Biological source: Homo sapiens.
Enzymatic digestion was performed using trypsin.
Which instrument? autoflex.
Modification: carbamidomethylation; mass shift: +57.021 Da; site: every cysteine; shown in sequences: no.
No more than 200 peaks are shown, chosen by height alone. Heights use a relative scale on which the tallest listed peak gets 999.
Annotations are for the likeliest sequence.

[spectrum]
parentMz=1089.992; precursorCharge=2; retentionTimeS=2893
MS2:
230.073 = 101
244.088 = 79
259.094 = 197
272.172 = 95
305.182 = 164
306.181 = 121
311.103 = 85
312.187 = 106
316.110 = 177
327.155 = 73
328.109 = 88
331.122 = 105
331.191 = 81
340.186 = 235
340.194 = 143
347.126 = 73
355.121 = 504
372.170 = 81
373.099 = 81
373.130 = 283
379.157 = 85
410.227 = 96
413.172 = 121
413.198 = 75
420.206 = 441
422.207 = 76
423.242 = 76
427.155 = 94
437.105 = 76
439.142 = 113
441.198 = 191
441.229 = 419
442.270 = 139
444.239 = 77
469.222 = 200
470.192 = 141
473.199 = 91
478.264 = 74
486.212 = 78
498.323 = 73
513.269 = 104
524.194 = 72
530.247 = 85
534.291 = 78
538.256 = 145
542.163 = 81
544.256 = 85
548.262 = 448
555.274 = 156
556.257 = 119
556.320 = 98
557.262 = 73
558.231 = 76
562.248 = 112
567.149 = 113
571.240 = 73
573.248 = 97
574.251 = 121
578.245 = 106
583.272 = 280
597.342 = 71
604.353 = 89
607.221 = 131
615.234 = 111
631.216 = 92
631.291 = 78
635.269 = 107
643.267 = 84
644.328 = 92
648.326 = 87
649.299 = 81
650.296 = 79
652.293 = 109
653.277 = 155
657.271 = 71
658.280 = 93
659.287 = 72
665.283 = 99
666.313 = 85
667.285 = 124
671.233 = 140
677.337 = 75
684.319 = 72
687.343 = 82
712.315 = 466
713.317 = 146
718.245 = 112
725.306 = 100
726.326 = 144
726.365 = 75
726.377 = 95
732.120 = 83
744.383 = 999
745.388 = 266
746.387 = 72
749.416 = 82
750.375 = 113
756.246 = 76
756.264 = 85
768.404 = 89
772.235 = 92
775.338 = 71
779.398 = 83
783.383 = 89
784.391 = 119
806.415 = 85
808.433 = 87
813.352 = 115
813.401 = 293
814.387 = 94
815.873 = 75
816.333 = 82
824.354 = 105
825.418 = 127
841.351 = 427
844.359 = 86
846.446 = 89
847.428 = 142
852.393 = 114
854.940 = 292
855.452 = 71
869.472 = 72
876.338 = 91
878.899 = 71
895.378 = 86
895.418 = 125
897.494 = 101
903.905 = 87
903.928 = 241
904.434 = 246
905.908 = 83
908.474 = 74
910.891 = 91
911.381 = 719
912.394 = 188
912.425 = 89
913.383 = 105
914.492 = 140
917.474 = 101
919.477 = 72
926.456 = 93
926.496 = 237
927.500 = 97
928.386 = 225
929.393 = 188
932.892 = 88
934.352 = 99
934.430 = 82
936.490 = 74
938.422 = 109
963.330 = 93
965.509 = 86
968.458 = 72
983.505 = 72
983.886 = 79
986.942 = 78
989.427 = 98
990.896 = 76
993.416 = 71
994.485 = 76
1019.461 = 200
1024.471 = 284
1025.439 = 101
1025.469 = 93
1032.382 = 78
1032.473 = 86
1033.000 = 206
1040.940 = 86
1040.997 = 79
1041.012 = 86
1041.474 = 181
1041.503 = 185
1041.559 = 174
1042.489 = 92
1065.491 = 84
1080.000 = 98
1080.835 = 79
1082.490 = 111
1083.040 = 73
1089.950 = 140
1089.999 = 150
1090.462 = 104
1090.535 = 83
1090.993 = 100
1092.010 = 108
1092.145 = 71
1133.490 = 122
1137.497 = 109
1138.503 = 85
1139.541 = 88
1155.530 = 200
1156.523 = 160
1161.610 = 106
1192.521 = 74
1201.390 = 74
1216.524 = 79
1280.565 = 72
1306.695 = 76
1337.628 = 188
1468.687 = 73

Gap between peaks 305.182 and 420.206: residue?
Delta = 115.024; match: aspartate (D) (residue mass 115.027).

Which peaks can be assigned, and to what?
y3 at 305.182, y4 at 420.206, y5 at 548.262, y7 at 744.383, y8 at 911.381, y9 at 1024.471, y16 2+ at 903.928, y17 2+ at 968.458, b3 at 244.088, b4 at 373.130, b5 at 470.192, b6 at 583.272, b7 at 712.315, b8 at 841.351, b9 at 928.386, b11 at 1155.530, y5-H2O at 530.247, y7-H2O at 726.377, y8-H3PO4 at 813.401, y9-H3PO4 at 926.496, y15-H3PO4 2+ at 806.415, y16-H3PO4 2+ at 854.940, y16-NH3 2+ at 895.418, y17-H3PO4 2+ at 919.477, b4-H2O at 355.121, b11-H2O at 1137.497, b13-H3PO4 at 1337.628, a6 at 555.274, a7 at 684.319, parent-H3PO4 2+ at 1040.997, internal EE at 259.094, internal ESN at 331.122, internal EPI at 340.186, internal PIEES at 556.257, internal PIEES isotope at 557.262, b7 isotope at 713.317, y7 isotope at 745.388, y7 2nd isotope at 746.387, y16 2+ isotope at 904.434, y9-H3PO4 isotope at 927.500, b9 isotope at 929.393, y9 isotope at 1025.469, parent-H3PO4 2+ isotope at 1041.503, b11-H2O isotope at 1138.503, b11 isotope at 1156.523

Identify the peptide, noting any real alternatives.
1. GGEEPIEESNILS(ph)PVQDGTK (99%)

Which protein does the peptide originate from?
Inositol 1,4,5-trisphosphate-gated calcium channel ITPR2 (ITPR2, Q14571), residues 1148 to 1167.